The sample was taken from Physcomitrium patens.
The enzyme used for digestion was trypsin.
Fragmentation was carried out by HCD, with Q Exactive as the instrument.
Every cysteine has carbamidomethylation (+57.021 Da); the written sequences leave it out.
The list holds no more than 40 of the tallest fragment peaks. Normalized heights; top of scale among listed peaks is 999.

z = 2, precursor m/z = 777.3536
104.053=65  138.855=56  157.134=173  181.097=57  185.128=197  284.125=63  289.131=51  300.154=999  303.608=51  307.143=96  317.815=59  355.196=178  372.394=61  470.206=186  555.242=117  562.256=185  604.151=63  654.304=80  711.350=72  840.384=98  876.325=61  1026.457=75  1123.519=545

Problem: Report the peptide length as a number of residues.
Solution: Residue count: 14.

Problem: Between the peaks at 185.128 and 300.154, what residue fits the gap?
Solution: A residue mass of 115.027, that of aspartate (D), matches the observed gap of 115.026.

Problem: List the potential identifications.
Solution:
1. LADMPADEAAVYCK: confident, 99%

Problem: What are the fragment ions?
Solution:
- 104.053: immonium M
- 157.134: a2
- 185.128: b2
- 284.125: int PAD
- 289.131: y2-H2O
- 300.154: b3
- 307.143: y2
- 470.206: y3
- 555.242: int PADEAA
- 562.256: y10 2+
- 711.350: y6
- 840.384: y7
- 1026.457: y9
- 1123.519: y10

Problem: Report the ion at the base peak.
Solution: m/z 300.154: b3, the first 3 residues (LAD), charge 1+.

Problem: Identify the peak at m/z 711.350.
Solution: m/z 711.350: y6, the last 6 residues (AAVYCK), charge 1+.

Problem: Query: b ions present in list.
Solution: b2 and b3.

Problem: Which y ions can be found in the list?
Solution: y2, y3, y6, y7, y9 and y10.